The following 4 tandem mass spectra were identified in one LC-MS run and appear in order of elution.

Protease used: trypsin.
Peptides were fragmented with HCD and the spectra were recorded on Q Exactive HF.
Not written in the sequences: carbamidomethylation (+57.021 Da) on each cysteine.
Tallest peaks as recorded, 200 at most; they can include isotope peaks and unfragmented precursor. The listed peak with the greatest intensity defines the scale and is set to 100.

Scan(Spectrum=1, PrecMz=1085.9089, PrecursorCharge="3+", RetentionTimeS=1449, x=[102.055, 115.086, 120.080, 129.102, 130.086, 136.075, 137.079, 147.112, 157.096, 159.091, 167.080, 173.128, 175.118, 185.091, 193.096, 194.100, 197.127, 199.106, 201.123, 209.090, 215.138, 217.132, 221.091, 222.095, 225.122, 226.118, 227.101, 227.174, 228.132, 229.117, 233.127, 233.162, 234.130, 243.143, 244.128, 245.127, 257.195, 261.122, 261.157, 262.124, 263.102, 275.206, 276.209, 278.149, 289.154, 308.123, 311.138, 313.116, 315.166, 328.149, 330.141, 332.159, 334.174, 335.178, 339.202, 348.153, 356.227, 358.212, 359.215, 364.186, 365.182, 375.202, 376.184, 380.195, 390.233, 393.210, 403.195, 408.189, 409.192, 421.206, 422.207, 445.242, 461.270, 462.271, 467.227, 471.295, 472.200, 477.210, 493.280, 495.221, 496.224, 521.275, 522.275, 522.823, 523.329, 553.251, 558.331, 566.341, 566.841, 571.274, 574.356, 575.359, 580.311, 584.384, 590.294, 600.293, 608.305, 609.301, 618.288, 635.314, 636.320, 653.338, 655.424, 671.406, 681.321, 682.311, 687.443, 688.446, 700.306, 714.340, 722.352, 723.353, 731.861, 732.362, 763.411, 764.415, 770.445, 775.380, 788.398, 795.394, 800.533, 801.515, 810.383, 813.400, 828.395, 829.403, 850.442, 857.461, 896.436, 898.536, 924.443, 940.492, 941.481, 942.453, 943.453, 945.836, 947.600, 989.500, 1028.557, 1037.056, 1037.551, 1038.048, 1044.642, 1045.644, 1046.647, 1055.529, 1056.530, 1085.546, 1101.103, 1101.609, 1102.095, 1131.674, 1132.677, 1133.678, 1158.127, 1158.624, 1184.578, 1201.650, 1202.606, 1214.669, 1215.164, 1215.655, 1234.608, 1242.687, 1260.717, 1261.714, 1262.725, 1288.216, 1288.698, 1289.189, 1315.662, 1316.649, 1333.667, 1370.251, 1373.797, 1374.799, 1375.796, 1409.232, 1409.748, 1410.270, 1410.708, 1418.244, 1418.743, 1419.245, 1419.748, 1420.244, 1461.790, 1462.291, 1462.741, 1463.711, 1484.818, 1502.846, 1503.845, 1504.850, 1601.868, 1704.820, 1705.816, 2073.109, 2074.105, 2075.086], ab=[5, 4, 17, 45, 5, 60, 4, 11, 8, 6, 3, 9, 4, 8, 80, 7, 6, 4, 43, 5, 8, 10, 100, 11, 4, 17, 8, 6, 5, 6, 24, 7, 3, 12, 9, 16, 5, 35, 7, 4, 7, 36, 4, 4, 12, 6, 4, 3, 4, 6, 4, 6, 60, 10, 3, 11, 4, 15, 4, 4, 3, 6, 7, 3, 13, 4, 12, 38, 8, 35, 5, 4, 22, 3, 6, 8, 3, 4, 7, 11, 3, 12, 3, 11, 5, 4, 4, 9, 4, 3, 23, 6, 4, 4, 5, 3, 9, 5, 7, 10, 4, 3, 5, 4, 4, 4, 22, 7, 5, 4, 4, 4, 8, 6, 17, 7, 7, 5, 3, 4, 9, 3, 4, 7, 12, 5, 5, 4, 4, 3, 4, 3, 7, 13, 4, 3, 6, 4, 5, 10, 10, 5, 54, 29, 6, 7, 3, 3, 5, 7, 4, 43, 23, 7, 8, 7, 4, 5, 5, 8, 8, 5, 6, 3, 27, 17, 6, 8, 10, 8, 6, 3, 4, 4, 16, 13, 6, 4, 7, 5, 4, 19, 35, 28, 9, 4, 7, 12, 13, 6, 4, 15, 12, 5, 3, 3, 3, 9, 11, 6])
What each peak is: 147.112 y1 +K | 275.206 y2 +K | 390.233 y3 +D | 461.270 y4 +A | 574.356 y5 +L | 687.443 y6 +L | 800.533 y7 +I | 947.600 y8 +F | 1044.642 y9 +P | 522.823 y9++ | 1131.674 y10 +S | 566.341 y10++ | 1260.717 y11 +E | 1373.797 y12 +L | 1502.846 y13 +E | 2073.109 y19 | 1037.056 y19++ | 1101.103 y20++ +K | 1158.127 y21++ +N | 1214.669 y22++ +I | 1288.216 y23++ +F | 1418.244 y25++ +PY | 1461.790 y26++ +S | 221.091 b2 +GY | 334.174 b3 +L | 421.206 b4 +S | 681.321 b6 +PY | 828.395 b7 +F | 941.481 b8 +I | 1055.529 b9 +N | 129.102 y1-H2O | 130.086 y1-NH3 | 257.195 y2-H2O | 1242.687 y11-H2O | 1484.818 y13-H2O | 1028.557 y19-NH3++ | 1409.232 y25-H2O++ | 1409.748 y25-NH3++ | 403.195 b4-H2O | 810.383 b7-H2O | 775.380 b14-H2O++ | 989.500 b18-H2O++ | 193.096 a2 | 393.210 a4 | 157.096 internal-SP-CO | 167.080 internal-SP-H2O | 173.128 internal-LS-CO | 185.091 internal-SP | 199.106 internal-PE-CO | 201.123 internal-LS | 209.090 internal-PE-H2O | 217.132 internal-PF-CO | 227.101 internal-PE | 227.174 internal-IL | 228.132 internal-IN | 229.117 internal-VE | 233.127 internal-PY-CO | 233.162 internal-FI-CO | 243.143 internal-NK | 244.128 internal-DK | 245.127 internal-PF | 261.122 internal-PY | 261.157 internal-FI | 311.138 internal-YF | 315.166 internal-ADK | 328.149 internal-PET | 332.159 internal-SPF | 348.153 internal-SPY | 356.227 internal-INK | 358.212 internal-PFI | 364.186 internal-YLS | 375.202 internal-FIN | 408.189 internal-PYF | 445.242 internal-SPFI | 471.295 internal-PFIL | 472.200 internal-PETGS | 495.221 internal-SPYF | 521.275 internal-PYFI | 571.274 internal-PETGSV | 635.314 internal-PYFIN | 763.411 internal-PYFINK | 102.055 imm E | 120.080 imm F | 136.075 imm Y | 137.079 imm Y isotope | 194.100 a2 isotope | 222.095 b2 isotope | 234.130 internal-PY-CO isotope | 262.124 internal-PY isotope | 276.209 y2 isotope | 335.178 b3 isotope | 359.215 internal-PFI isotope | 409.192 internal-PYF isotope | 422.207 b4 isotope | 462.271 y4 isotope | 496.224 internal-SPYF isotope | 522.275 internal-PYFI isotope | 523.329 y9++ isotope | 566.841 y10++ isotope | 575.359 y5 isotope | 636.320 internal-PYFIN isotope | 688.446 y6 isotope | 764.415 internal-PYFINK isotope | 829.403 b7 isotope | 1037.551 y19++ isotope | 1038.048 y19++ 2nd isotope | 1045.644 y9 isotope | 1046.647 y9 2nd isotope | 1056.530 b9 isotope | 1101.609 y20++ isotope | 1132.677 y10 isotope | 1133.678 y10 2nd isotope | 1158.624 y21++ isotope | 1215.164 y22++ isotope | 1215.655 y22++ 2nd isotope | 1261.714 y11 isotope | 1262.725 y11 2nd isotope | 1374.799 y12 isotope | 1375.796 y12 2nd isotope | 1418.743 y25++ isotope | 1419.245 y25++ 2nd isotope | 1419.748 y25++ 3rd isotope | 1462.291 y26++ isotope | 1503.845 y13 isotope | 1504.850 y13 2nd isotope | 2074.105 y19 isotope
Ranked matches:
#1 GYLSPYFINKPETGSVELESPFILLADKK - near certain, 99%

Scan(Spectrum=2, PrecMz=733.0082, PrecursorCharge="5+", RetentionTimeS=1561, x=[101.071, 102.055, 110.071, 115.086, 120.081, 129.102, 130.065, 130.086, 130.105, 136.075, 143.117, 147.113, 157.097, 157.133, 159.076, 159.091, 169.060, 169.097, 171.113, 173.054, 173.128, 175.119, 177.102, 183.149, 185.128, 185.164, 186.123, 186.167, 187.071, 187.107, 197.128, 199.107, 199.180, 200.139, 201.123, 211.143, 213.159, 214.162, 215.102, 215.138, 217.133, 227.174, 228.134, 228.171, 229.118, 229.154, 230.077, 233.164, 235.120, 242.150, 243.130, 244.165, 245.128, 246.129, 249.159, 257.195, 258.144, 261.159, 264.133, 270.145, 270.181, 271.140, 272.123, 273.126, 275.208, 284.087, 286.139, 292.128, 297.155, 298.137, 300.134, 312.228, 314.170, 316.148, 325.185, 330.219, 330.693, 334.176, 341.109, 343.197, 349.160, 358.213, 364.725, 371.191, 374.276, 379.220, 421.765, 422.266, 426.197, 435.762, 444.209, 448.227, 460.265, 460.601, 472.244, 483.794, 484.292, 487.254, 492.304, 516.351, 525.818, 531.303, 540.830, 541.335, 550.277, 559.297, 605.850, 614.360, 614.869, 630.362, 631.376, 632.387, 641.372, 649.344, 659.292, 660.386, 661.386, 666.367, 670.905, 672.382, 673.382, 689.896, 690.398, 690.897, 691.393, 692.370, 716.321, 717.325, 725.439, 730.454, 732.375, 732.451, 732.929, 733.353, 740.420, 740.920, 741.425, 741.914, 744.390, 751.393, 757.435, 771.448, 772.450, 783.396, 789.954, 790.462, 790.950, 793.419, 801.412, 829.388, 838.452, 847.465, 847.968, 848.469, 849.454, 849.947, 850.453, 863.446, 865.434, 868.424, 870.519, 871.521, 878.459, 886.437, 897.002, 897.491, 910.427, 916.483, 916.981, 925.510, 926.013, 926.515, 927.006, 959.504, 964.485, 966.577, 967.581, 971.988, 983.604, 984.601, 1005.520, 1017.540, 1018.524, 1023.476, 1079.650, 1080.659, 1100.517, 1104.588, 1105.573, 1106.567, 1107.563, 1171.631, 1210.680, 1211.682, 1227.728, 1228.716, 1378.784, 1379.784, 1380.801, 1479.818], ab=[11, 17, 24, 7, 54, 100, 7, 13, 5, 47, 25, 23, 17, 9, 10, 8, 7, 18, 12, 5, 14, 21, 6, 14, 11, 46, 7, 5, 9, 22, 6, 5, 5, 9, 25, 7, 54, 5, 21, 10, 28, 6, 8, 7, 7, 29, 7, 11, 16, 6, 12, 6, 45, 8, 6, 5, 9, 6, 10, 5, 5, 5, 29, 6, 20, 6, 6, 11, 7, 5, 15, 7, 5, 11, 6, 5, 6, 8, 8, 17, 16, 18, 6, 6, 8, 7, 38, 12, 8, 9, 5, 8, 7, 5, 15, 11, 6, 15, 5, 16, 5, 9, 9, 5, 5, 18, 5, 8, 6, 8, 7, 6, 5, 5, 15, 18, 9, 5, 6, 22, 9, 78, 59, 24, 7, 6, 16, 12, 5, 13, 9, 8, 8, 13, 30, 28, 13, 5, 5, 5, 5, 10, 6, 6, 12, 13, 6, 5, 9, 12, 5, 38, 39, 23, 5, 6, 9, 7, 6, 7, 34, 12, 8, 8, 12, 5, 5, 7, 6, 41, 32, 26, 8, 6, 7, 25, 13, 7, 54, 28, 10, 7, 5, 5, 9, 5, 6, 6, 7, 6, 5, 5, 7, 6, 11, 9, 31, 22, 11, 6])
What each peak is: 147.113 y1 +K | 275.208 y2 +K | 374.276 y3 +V | 516.351 y5 +AA | 631.376 y6 +D | 966.577 y9 +HVV | 483.794 y9++ | 1079.650 y10 +I | 605.850 y11++ +M | 641.372 y12++ +A | 1378.784 y13 +P | 689.896 y13++ | 460.265 y13+++ | 1479.818 y14 +T | 740.420 y14++ | 789.954 y15++ +V | 847.465 y16++ +D | 897.002 y17++ +V | 925.510 y18++ +G | 213.159 b2 +LV | 312.228 b3 +V | 660.386 b6 +PHN | 330.693 b6++ | 757.435 b7 +P | 379.220 b7++ | 870.519 b8 +I | 435.762 b8++ | 983.604 b9 +I | 492.304 b9++ | 540.830 b10++ +P | 1227.728 b11 +F | 614.360 b11++ | 670.905 b12++ +I | 129.102 y1-H2O | 130.086 y1-NH3 | 257.195 y2-H2O | 897.491 b17-H2O++ | 185.164 a2 | 632.387 a6 | 143.117 internal-GI-CO | 157.097 internal-GV | 159.076 internal-EG-CO | 169.060 internal-EG-H2O | 169.097 internal-PA | 171.113 internal-GI | 173.054 internal-GD | 173.128 internal-VT-CO | 183.149 internal-PI-CO | 187.071 internal-EG | 187.107 internal-VD-CO | 197.128 internal-VP | 199.107 internal-TP | 199.180 internal-II-CO | 201.123 internal-VT | 211.143 internal-PI | 215.102 internal-VD | 217.133 internal-PF-CO | 227.174 internal-II | 228.134 internal-GIG | 228.171 internal-VK | 230.077 internal-GDG | 233.164 internal-FI-CO | 235.120 internal-PH | 242.150 internal-AAV | 245.128 internal-PF | 261.159 internal-FI | 270.145 internal-TPA | 270.181 internal-IGV | 272.123 internal-GVD | 286.139 internal-DGI | 298.137 internal-DVT-H2O | 314.170 internal-VDV | 316.148 internal-DVT | 325.185 internal-NPI | 349.160 internal-PHN | 358.213 internal-IPF | 371.191 internal-GVDV | 448.227 internal-VPHN | 487.254 internal-PFIE | 550.277 internal-PAMIH | 559.297 internal-PHNPI | 649.344 internal-PAMIHV | 672.382 internal-PHNPII | 102.055 imm E | 110.071 imm H | 120.081 imm F | 130.105 y1-H2O isotope | 186.167 a2 isotope | 214.162 b2 isotope | 246.129 internal-PF isotope | 273.126 internal-GVD isotope | 460.601 y13+++ isotope | 484.292 y9++ isotope | 541.335 b10++ isotope | 661.386 b6 isotope | 673.382 internal-PHNPII isotope | 690.398 y13++ isotope | 690.897 y13++ 2nd isotope | 691.393 y13++ 3rd isotope | 740.920 y14++ isotope | 741.425 y14++ 2nd isotope | 790.462 y15++ isotope | 847.968 y16++ isotope | 848.469 y16++ 2nd isotope | 871.521 b8 isotope | 926.013 y18++ isotope | 926.515 y18++ 2nd isotope | 967.581 y9 isotope | 984.601 b9 isotope | 1080.659 y10 isotope | 1379.784 y13 isotope
Ranked matches:
#1 LVVPHNPIIPFIEGDGIGVDVTPAMIHVVDAAVKK - near certain, 99%

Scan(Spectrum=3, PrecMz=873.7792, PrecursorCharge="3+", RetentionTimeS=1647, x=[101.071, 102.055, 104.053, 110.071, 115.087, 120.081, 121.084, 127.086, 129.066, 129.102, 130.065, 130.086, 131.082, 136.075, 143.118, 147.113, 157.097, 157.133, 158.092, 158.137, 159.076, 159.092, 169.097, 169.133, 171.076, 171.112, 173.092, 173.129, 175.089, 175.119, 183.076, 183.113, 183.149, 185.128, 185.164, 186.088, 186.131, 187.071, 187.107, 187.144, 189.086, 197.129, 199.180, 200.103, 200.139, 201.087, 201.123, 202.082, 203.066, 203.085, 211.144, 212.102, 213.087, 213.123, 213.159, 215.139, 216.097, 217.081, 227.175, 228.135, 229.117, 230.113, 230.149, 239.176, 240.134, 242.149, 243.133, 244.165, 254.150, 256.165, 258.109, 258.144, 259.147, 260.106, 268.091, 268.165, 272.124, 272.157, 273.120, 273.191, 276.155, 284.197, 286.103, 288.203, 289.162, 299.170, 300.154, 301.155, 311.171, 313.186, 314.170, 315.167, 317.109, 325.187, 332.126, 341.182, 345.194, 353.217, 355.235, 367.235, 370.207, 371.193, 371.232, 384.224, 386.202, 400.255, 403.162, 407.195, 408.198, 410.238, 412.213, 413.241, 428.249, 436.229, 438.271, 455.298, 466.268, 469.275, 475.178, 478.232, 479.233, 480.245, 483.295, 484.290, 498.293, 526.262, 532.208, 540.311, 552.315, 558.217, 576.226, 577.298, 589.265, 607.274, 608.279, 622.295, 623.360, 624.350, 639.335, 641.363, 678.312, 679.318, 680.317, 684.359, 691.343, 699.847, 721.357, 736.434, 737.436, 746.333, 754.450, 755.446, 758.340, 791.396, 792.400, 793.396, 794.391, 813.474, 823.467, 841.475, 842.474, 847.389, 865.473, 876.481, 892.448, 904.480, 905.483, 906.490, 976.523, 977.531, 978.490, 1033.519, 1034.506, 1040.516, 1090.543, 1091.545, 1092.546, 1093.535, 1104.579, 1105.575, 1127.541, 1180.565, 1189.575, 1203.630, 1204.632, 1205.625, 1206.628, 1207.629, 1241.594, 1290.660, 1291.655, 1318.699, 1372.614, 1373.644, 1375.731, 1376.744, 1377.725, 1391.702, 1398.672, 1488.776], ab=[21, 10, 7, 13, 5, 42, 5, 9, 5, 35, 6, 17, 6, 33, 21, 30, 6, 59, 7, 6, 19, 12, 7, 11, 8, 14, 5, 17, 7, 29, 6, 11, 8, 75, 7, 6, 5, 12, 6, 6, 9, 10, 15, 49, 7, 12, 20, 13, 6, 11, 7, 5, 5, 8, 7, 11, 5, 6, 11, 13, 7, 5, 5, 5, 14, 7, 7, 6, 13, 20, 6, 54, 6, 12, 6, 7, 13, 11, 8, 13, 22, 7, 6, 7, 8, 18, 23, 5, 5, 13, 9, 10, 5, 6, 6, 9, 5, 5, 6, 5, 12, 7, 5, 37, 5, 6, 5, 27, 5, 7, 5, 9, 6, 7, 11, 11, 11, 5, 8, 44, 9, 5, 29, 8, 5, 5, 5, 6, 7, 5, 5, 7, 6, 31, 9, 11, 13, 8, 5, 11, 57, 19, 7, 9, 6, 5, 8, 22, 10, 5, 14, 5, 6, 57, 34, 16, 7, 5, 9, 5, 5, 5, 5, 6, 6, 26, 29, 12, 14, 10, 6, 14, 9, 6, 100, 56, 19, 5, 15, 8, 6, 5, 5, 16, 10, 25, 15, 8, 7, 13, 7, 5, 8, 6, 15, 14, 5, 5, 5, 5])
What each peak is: 147.113 y1 +K | 276.155 y2 +E | 407.195 y3 +M | 478.232 y4 +A | 607.274 y5 +E | 678.312 y6 +A | 791.396 y7 +I | 904.480 y8 +L | 1391.702 y13 | 1040.516 y20++ | 185.128 b2 +AI | 256.165 b3 +A | 384.224 b4 +Q | 483.295 b5 +V | 540.311 b6 +G | 641.363 b7 +T | 754.450 b8 +I | 841.475 b9 +S | 129.102 y1-H2O | 130.086 y1-NH3 | 258.144 y2-H2O | 130.065 y2-NH3++ | 589.265 y5-H2O | 466.268 b5-NH3 | 736.434 b8-H2O | 823.467 b9-H2O | 157.133 a2 | 455.298 a5 | 272.124 internal-AEA | 273.120 internal-SAN | 299.170 internal-AQV | 313.186 internal-IAQ | 314.170 internal-IAE | 317.109 internal-NSD | 332.126 internal-EAM | 386.202 internal-QVGT | 403.162 internal-AEAM | 101.071 imm Q | 102.055 imm E | 104.053 imm M | 158.137 a2 isotope | 186.131 b2 isotope | 259.147 y2-H2O isotope | 408.198 y3 isotope | 479.233 y4 isotope | 608.279 y5 isotope | 679.318 y6 isotope | 680.317 y6 2nd isotope | 737.436 b8-H2O isotope | 792.400 y7 isotope | 793.396 y7 2nd isotope | 842.474 b9 isotope | 905.483 y8 isotope | 906.490 y8 2nd isotope
Ranked matches:
#1 AIAQVGTISANSDETVGTLIAEAMEK - near certain, 99%

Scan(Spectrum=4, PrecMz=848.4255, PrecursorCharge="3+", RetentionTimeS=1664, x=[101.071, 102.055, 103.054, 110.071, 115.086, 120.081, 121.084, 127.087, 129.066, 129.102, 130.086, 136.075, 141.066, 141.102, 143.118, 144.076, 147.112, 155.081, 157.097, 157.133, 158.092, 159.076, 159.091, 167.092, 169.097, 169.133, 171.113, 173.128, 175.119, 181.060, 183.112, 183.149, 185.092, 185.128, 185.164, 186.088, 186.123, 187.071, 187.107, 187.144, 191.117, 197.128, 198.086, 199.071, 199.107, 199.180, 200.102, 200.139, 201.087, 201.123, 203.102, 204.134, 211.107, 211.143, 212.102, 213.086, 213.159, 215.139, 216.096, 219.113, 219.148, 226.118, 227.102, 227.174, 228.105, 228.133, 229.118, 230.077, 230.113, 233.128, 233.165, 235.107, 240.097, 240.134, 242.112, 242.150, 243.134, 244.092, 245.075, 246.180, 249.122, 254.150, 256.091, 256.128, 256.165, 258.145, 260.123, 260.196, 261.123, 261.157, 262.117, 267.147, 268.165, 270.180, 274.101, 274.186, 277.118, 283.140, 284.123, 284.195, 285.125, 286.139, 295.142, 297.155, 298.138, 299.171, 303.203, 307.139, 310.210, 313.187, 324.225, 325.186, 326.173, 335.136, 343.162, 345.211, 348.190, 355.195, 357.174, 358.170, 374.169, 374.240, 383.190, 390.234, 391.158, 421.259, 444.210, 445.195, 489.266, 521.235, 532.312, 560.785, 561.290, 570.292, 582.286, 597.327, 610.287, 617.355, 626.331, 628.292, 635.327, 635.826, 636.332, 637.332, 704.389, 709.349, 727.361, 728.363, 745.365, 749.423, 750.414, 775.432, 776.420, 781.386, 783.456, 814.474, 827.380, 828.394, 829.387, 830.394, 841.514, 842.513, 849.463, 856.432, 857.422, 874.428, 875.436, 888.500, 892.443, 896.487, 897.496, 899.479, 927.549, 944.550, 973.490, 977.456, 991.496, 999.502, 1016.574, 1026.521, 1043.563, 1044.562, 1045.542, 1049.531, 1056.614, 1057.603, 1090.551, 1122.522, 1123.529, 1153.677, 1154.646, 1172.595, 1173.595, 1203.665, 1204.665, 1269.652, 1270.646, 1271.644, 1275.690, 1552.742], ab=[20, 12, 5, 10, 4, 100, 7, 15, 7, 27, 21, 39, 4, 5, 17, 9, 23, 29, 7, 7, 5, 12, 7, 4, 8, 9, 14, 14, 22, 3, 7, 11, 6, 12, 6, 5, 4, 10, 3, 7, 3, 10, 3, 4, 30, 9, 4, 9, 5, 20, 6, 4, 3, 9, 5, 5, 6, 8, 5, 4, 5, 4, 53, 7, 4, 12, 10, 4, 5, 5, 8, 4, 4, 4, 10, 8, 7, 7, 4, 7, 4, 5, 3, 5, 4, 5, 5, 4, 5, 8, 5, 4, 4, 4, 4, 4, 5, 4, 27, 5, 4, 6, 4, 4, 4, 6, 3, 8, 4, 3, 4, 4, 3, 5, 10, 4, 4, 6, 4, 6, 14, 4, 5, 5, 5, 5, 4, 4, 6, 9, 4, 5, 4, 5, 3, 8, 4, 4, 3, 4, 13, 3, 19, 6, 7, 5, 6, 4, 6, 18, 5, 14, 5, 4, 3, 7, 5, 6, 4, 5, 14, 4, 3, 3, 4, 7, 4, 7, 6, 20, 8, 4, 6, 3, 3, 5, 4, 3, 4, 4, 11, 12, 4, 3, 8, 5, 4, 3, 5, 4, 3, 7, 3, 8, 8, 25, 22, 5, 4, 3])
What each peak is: 147.112 y1 +K | 246.180 y2 +V | 374.240 y3 +Q | 489.266 y4 +D | 636.332 y5 +F | 749.423 y6 +I | 896.487 y7 +F | 1043.563 y8 +F | 1172.595 y9 +E | 1269.652 y10 +P | 635.327 y10++ | 203.102 b2 +TT | 260.123 b3 +G | 745.365 b8 | 892.443 b9 +F | 991.496 b10 +V | 129.102 y1-H2O | 130.086 y1-NH3 | 1026.521 y8-NH3 | 626.331 y10-H2O++ | 185.092 b2-H2O | 242.112 b3-H2O | 355.195 b4-H2O | 628.292 b7-H2O | 727.361 b8-H2O | 874.428 b9-H2O | 973.490 b10-H2O | 228.133 internal-GIG | 254.150 internal-VGP | 256.091 internal-GDT-H2O | 274.101 internal-GDT | 284.123 internal-GPE | 286.139 internal-IGD | 343.162 internal-DQV | 348.190 internal-TVF | 374.169 internal-PEF | 383.190 internal-VGPE | 391.158 internal-FDQ | 521.235 internal-PEFF | 781.386 internal-PEFFIF | 101.071 imm Q | 102.055 imm E | 120.081 imm F | 121.084 imm F isotope | 285.125 internal-GPE isotope | 635.826 y10++ isotope | 637.332 y5 isotope | 728.363 b8-H2O isotope | 875.436 b9-H2O isotope | 897.496 y7 isotope | 1044.562 y8 isotope | 1173.595 y9 isotope | 1270.646 y10 isotope | 1271.644 y10 2nd isotope
Ranked matches:
#1 TTGIGDTVFVGPEPEFFIFDQVK - near certain, 99%